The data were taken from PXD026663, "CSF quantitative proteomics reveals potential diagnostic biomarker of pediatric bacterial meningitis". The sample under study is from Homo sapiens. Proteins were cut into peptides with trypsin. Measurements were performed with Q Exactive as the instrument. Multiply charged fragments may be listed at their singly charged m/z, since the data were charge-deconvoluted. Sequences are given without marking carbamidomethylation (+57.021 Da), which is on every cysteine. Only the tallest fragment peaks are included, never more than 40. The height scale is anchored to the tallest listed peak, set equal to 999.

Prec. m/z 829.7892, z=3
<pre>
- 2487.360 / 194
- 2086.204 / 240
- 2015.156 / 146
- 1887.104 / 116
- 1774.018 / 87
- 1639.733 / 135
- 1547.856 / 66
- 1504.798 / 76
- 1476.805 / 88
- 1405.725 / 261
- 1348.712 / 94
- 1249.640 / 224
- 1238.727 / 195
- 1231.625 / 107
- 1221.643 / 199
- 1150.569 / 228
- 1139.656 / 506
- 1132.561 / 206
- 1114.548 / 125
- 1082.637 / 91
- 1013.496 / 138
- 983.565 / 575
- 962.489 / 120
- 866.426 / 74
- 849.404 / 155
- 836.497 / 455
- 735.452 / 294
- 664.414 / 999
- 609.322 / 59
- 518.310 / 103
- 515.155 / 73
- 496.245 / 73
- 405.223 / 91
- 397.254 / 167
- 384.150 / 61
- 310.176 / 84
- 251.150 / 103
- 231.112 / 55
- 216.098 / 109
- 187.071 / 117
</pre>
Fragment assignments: none
Leading candidate: no reliable match
Measured neutral mass: 2486.346 Da